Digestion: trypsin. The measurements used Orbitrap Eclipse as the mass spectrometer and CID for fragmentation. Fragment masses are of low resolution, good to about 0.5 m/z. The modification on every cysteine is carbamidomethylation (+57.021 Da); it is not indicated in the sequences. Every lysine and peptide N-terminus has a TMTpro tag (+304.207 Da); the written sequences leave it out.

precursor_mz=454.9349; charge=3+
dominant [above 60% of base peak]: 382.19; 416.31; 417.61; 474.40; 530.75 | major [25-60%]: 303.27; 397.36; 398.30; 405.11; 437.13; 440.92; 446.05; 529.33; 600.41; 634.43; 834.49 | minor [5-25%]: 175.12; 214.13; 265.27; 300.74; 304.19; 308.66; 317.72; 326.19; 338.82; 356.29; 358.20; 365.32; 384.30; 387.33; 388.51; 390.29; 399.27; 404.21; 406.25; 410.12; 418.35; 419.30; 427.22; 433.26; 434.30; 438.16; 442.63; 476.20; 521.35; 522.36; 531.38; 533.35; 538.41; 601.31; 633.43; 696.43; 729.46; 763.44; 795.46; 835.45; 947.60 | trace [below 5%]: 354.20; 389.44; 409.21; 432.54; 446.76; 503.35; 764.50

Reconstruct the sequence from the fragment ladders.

With a charge of 3+, the precursor at m/z 454.9349 amounts to 1361.783 Da as a neutral molecule.

y series, C-terminal residue first, counted from water plus a proton (19.018):
y1 175.12: +156.10 = R
y2 303.27: +128.15 = Q
y3 416.31: +113.04 = L/I
y4 529.33: +113.02 = L/I
y5 600.41: +71.08 = A
y6 729.46: +129.05 = E
Between the last y ion and the whole peptide (MH+): 633.33 = a stretch that the mass alone does not identify

b series | from N-terminus | start H+ (1.007):
b2 521.35: +520.34 = a gap consistent with D + T, or E + S, after taking off the terminal +304.21
b3 634.43: +113.08 = L/I
b4 763.44: +129.01 = E
b5 834.49: +71.05 = A
b6 947.60: +113.11 = L/I
From: last b ion; to: whole peptide (MH+ - H2O); difference: 397.18 = a stretch that the mass alone does not identify

So far the sequence reads <520.34>LEALLQR, with masses in place of the unread parts. Read L as L or I.

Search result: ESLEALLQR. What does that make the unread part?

Gap 520.34 -> (tmtpro)-ES (520.282)
Peptide mass: 1361.784 Da (calculated).

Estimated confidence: near certain, 99%
Labelled peaks:
mz,ion
175.12,y1
265.27,y4++
300.74,y5++
303.27,y2
317.72,b3++
356.29,y6-H2O++
365.32,y6++
382.19,b4++
398.30,y3-H2O
416.31,y3
417.61,b5++
474.40,b6++
503.35,b2-H2O
521.35,b2
529.33,y4
530.75,b7++
600.41,y5
601.31,y5 isotope
634.43,b3
729.46,y6
763.44,b4
764.50,b4 isotope
834.49,b5
835.45,b5 isotope
947.60,b6